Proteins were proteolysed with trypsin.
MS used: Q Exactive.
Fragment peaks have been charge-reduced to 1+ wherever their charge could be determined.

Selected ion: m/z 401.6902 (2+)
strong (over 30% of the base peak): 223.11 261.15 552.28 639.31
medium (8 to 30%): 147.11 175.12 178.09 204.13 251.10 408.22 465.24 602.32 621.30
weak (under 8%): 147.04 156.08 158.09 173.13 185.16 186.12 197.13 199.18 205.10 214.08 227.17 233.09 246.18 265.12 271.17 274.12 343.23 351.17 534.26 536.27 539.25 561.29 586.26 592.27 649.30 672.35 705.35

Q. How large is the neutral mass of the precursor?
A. Take the m/z, subtract 1.00728, multiply what remains by 2, and you get 801.366 Da.

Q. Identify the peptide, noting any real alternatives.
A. YSSGFGGK
P(correct): 0.99

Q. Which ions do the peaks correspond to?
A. y1 147.11, y2-18 186.12, y2 204.13, int. GF 205.10, a2 223.11, b2-18 233.09, b2 251.10, y3 261.15, y4 408.22, y5 465.24, y6-18 534.26, y6 552.28, y7-18 621.30, y7 639.31

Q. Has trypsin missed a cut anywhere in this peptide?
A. Count: 0.